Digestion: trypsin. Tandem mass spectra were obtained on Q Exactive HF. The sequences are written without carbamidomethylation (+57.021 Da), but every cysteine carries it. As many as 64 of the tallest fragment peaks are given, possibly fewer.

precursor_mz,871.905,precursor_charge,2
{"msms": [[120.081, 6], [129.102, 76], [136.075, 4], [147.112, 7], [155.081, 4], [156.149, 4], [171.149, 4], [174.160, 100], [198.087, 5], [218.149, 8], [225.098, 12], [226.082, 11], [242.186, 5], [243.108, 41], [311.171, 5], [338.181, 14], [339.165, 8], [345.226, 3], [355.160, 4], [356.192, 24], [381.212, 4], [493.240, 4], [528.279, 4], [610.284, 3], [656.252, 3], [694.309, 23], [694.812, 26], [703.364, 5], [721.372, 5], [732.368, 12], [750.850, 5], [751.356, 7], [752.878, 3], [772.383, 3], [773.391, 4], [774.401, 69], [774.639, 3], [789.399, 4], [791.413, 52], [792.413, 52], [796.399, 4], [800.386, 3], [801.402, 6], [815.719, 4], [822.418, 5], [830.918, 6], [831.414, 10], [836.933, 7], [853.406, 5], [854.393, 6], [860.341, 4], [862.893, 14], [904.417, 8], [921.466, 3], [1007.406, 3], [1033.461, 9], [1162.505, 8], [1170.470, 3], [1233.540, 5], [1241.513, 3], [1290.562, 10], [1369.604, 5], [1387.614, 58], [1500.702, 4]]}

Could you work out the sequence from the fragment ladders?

The precursor's neutral mass is 1741.795 Da, given m/z 871.905 and charge 2+.

y series, C-terminal residue first, counted from water plus a proton (19.018):
y1 147.112: +128.094 = K
y2 218.149: +71.037 = A
y3 381.212: +163.063 = Y
y4 528.279: +147.067 = F
y6 732.368: +204.089 = tentatively F + G, order unknown
y8 904.417: +172.049 = tentatively D + G, order unknown
y9 1033.461: +129.044 = E
y10 1162.505: +129.044 = E
y11 1233.540: +71.035 = A
y12 1290.562: +57.022 = G
y13 1387.614: +97.052 = P
y14 1500.702: +113.088 = L/I
Beyond the last y ion, up to the whole peptide (MH+): 242.10 = tentatively N + Q, order unknown

b series, N-terminal residue first, counted from a proton (1.007):
b2 243.108: +242.101 = tentatively N + Q, order unknown
b3 356.192: +113.084 = L/I

Partial sequence: [gap 242.101]LPGAEE[gap 172.049][gap 204.089]FYAK. Any L could be I.

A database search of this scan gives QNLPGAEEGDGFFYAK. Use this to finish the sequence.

242.101: QN, 242.102 by calculation
172.049: GD, 172.048 by calculation
204.089: GF, 204.090 by calculation
Its calculated mass is 1741.795 Da, and the precursor gives 1741.795.

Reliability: 98%
Peak annotations: 147.112 y1 | 218.149 y2 | 381.212 y3 | 528.279 y4 | 732.368 y6 | 904.417 y8 | 1033.461 y9 | 1162.505 y10 | 1233.540 y11 | 1290.562 y12 | 1387.614 y13 | 694.309 y13++ | 1500.702 y14 | 750.850 y14++ | 243.108 b2 | 356.192 b3 | 129.102 y1-H2O | 1369.604 y13-H2O | 225.098 b2-H2O | 226.082 b2-NH3 | 338.181 b3-H2O | 339.165 b3-NH3 | 493.240 b5-NH3 | 862.893 prec-H2O++ | 355.160 int PGAE | 120.081 imm(F) | 136.075 imm(Y) | 694.812 y13++ isotope | 751.356 y14++ isotope